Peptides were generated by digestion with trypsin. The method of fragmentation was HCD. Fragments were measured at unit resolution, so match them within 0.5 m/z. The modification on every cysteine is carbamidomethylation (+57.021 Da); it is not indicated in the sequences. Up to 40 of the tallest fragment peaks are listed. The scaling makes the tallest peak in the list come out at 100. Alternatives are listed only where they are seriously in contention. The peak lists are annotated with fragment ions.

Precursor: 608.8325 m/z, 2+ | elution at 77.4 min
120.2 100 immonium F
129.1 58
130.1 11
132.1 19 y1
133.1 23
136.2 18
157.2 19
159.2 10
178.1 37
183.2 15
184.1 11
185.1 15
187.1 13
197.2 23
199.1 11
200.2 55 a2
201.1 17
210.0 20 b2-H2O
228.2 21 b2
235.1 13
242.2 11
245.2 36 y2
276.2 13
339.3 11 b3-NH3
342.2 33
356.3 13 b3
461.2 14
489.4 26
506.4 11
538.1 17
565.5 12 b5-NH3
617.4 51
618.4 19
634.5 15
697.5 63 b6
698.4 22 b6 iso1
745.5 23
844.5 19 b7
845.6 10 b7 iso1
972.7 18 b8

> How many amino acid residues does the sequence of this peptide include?
10 residues long.

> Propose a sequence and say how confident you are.
NLKPEDFQLL
Confidence: very high

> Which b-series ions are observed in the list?
b2, b3, b6, b7 and b8.

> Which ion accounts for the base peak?
m/z 120.2 corresponds to immonium F, i.e. the immonium ion of phenylalanine.

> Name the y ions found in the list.
y1 and y2.